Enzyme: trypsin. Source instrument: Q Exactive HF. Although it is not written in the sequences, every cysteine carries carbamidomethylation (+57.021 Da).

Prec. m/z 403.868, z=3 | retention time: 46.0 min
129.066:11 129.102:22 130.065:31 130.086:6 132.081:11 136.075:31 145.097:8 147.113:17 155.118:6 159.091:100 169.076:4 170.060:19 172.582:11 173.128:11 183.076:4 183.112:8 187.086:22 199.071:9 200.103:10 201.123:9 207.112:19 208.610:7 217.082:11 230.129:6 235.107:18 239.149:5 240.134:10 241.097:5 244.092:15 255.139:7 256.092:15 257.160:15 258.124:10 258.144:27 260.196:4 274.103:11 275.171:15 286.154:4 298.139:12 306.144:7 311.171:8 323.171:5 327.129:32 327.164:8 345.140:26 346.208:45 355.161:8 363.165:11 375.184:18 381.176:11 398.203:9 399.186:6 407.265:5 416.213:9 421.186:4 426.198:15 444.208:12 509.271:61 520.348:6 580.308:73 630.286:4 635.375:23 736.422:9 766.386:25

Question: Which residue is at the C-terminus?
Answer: K, that is, lysine.

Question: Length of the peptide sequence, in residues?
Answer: It has 11 residues.

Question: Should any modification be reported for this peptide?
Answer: No, nothing to report.

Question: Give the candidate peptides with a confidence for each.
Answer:
1. AGDTVWAYAQK (99%)

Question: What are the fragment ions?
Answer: 129.066 = b2 | 129.102 = y1-18 | 130.086 = y1-17 | 136.075 = Y immonium | 147.113 = y1 | 159.091 = W immonium | 173.128 = TV-28 internal | 183.112 = TV-18 internal | 199.071 = DT-18 internal | 200.103 = AQ internal | 201.123 = TV internal | 207.112 = AY-28 internal | 217.082 = DT internal | 230.129 = WA-28 internal | 235.107 = AY internal | 244.092 = b3 | 255.139 = y4^2 | 256.092 = GDT-18 internal | 257.160 = y2-18 | 258.124 = WA internal | 258.144 = y2-17 | 274.103 = GDT internal | 275.171 = y2 | 286.154 = VW internal | 306.144 = AYA internal | 327.129 = b4-18 | 345.140 = b4 | 346.208 = y3 | 363.165 = YAQ internal | 375.184 = y6-17^2 | 416.213 = a5 | 421.186 = WAY internal | 426.198 = b5-18 | 444.208 = b5 | 509.271 = y4 | 580.308 = y5 | 630.286 = b6 | 766.386 = y6

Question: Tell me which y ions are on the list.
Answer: y1, y2, y3, y4, y5 and y6.

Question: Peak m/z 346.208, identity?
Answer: m/z 346.208: y3, the last 3 residues (AQK), charge 1+.

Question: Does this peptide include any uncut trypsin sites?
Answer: No missed cleavages.

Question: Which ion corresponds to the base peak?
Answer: m/z 159.091 is identified as W immonium, representing the immonium ion of tryptophan.